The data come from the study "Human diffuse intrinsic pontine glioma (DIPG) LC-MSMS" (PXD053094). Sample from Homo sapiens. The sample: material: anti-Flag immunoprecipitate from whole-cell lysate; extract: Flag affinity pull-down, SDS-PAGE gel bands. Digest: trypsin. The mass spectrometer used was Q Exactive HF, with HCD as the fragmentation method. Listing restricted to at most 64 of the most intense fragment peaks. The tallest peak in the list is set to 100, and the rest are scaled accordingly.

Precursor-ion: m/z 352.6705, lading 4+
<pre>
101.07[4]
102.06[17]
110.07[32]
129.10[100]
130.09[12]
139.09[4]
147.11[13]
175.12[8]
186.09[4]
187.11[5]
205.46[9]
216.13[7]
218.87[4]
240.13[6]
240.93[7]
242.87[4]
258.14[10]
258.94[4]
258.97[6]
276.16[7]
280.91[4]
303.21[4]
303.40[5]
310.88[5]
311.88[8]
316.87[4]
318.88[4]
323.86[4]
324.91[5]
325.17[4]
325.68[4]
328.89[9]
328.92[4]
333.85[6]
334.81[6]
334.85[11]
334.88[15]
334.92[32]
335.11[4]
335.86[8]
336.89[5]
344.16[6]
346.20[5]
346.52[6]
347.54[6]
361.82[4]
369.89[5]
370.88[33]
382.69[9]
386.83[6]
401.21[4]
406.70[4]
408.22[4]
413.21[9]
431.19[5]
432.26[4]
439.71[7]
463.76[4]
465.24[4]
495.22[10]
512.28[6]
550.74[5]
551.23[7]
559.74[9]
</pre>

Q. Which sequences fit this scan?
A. SKGQENDHVHEK - very strong

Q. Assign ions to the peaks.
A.
y1: 147.11
y2: 276.16
y3: 413.21
y4: 512.28
y5++: 325.17
y6++: 382.69
y7++: 439.71
b2: 216.13
b4: 401.21
y1-H2O: 129.10
y1-NH3: 130.09
y2-H2O: 258.14
y7-NH3++: 431.19
y8-H2O++: 495.22
y9-NH3++: 559.74
Imm-Q: 101.07
Imm-E: 102.06
Imm-H: 110.07

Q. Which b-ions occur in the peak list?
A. b2 and b4.

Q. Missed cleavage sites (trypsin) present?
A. 1, C-terminal to K2.